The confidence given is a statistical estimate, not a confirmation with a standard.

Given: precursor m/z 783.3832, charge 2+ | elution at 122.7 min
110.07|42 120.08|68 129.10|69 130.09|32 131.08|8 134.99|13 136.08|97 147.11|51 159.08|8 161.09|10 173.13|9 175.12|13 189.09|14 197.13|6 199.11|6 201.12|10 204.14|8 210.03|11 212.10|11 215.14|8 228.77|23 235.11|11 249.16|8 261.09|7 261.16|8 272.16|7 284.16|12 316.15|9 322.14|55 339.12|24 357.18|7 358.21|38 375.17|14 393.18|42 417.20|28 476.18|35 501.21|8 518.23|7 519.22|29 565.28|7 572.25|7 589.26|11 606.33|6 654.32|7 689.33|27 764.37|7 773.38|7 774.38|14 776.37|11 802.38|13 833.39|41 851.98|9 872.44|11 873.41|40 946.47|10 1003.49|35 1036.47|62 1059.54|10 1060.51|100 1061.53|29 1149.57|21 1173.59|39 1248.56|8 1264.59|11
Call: SAYALGGLGSGIC(cam)PN(deam)K, weak
Measured neutral mass: 1564.752 Da
Fragment annotation: y1 = 147.11; y4 = 519.22; y6 = 689.33; y7 = 776.37; y8 = 833.39; y8^2 = 417.20; y9 = 946.47; y10 = 1003.49; y11 = 1060.51; y12 = 1173.59; b2 = 159.08; b3 = 322.14; b4 = 393.18; y1-H2O = 129.10; y1-NH3 = 130.09; y4-H2O = 501.21; b4-H2O = 375.17; a2 = 131.08; precursor-H2O^2 = 774.38; internal AY = 235.11; Imm-Y = 136.08

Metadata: Sample origin: Mus musculus. Sample conditions: material: primary hepatocytes; genotype: liver-specific Cluh knockout. The protease here was trypsin. Acquisition: HCD on Q Exactive.